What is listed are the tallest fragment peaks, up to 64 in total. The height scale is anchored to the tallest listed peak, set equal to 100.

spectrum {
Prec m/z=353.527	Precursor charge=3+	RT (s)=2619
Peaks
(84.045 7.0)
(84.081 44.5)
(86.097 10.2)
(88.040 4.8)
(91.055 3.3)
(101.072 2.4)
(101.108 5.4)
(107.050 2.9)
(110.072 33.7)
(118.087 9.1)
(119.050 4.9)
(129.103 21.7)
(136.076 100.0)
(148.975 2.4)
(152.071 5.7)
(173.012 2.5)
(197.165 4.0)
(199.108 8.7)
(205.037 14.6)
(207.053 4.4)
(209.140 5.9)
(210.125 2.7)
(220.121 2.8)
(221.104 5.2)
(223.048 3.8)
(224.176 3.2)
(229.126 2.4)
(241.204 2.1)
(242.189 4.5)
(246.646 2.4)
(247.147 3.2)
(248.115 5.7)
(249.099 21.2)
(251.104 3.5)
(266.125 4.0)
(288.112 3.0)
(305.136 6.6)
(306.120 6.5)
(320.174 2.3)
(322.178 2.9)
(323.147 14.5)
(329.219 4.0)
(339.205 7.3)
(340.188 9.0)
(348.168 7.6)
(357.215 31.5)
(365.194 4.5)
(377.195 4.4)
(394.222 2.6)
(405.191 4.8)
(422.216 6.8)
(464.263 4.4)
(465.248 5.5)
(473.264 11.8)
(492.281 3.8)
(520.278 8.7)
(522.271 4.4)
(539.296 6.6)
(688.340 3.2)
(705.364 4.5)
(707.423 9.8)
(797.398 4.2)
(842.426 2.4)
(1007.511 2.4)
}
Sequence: KLDYGQHVV
Confidence in the match: high
Alternatives: n/a
Elemental formula: C48H75N13O14
Calculated monoisotopic mass: 1057.5556 Da
Matched intensity: 62%
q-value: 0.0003
Organism: Homo sapiens
Measured neutral mass: 1057.559 Da
Order not shown by the fragments: K1-L2, G5-Q6
Peak annotations: imm. Q-NH3 (84.045); imm. K-NH3 (84.081); imm. L/I (86.097); imm. D (88.040); imm. Q (101.072); a1 (101.108); imm. H (110.072); y1 (118.087); imm. Y (136.076); b2-H2O (224.176); b2 (242.189); int QH (266.125); int GQH (323.147); a3 (329.219); b3-H2O (339.205); b3-NH3 (340.188); b3 (357.215); int QHV (365.194); int GQHV (422.216); y4-H2O (464.263); y4-NH3 (465.248); b4 (520.278); y5-NH3 (522.271); y5 (539.296); b6-NH3 (688.340); b6 (705.364); b7 (842.426)

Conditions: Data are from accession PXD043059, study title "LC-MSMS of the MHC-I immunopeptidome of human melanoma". Origin (species): Homo sapiens. Sample details: extract: MHC class I immunoprecipitated peptides. Was there a digestion step? No, the peptides were measured without protease treatment. MS/MS acquired on orbitrap.